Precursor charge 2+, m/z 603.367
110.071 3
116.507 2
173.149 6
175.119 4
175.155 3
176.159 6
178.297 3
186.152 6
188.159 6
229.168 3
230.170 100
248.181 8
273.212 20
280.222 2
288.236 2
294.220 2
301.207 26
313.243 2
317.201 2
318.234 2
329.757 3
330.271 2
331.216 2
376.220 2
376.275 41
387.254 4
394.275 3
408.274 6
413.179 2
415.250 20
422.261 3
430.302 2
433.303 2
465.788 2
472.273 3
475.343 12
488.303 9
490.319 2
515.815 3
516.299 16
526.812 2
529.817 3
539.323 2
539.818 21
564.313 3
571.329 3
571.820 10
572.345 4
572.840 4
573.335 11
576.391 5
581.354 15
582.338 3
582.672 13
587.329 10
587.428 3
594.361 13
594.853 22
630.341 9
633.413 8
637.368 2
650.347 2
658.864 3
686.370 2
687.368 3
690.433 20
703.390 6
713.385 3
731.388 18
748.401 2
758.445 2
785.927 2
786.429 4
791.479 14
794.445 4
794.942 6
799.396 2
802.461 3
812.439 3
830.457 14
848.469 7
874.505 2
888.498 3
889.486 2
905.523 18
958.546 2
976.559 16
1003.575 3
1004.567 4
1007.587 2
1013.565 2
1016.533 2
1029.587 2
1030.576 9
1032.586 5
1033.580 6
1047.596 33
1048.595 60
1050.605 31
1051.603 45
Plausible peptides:
1) [+229.1629]-ANTGASVK[+229.1629] (prob. 0.99)
Modified residues: a TMT 6/10/11-plex tag on the N-terminus and a TMT 6/10/11-plex tag on K8
Formula: C46[13C]8H94N12[15N]2O16
Matched intensity: 44%
Cleavages seen: 6 of 7
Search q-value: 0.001
Taxon: Mus musculus
Neutral mass: 1204.719 Da
Residues the ladder does not order: A5-S6
Identified fragments:
230.17: tag ion
273.21: a1
301.21: b1
376.28: y1
387.25: a2
415.25: b2
475.34: y2
488.30: a3
516.30: b3
594.36: parent-H2O++
594.85: parent-NH3++
633.41: y4
690.43: y5
703.39: a6
731.39: b6
791.48: y6
802.46: a7
812.44: b7-H2O
830.46: b7
888.50: y7-NH3
905.52: y7

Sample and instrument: Organisms in this study: Homo sapiens and Mus musculus. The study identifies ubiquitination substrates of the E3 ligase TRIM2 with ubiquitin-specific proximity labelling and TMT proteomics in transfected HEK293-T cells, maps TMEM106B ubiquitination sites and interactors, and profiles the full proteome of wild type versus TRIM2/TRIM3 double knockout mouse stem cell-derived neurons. Recorded for this sample: method: TMT isobaric labelling, high pH reversed-phase fractionation, nanoLC-MS/MS DDA; fraction: fraction 11. The proteins had been digested by trypsin. Precursors were fragmented using HCD.